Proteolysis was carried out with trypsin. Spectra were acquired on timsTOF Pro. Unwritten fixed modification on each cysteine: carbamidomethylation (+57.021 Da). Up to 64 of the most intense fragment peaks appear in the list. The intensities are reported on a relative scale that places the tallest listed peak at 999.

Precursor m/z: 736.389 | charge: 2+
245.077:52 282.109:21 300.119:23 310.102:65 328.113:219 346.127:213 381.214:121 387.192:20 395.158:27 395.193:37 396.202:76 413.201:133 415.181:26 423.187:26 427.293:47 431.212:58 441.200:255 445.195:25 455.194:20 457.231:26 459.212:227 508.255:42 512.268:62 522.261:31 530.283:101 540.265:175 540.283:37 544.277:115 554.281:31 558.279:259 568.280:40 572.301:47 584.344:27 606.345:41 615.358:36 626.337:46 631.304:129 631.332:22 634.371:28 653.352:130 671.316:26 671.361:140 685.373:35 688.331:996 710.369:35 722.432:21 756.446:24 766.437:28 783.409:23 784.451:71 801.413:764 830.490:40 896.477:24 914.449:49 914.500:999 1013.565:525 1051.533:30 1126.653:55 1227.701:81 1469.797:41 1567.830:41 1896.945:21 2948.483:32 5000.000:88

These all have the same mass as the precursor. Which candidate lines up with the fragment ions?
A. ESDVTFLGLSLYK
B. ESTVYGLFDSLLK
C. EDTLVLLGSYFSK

C, peptide EDTLVLLGSYFSK. b and y ions matched in the spectrum: 0 for A, 0 for B and 15 for C.

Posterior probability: 0.99
Peak labels: 381.214 (y3+) | 544.277 (y4+) | 631.304 (y5+) | 688.331 (y6+) | 801.413 (y7+) | 914.500 (y8+) | 1013.565 (y9+) | 1126.653 (y10+) | 1227.701 (y11+) | 245.077 (b2+) | 346.127 (b3+) | 459.212 (b4+) | 558.279 (b5+) | 671.361 (b6+) | 784.451 (b7+) | 783.409 (y7-H2O+) | 328.113 (b3-H2O+) | 441.200 (b4-H2O+) | 540.265 (b5-H2O+) | 653.352 (b6-H2O+) | 766.437 (b7-H2O+) | 431.212 (a4+) | 530.283 (a5+) | 756.446 (a7+) | 427.293 (TLVL internal) | 455.194 (GSYF internal)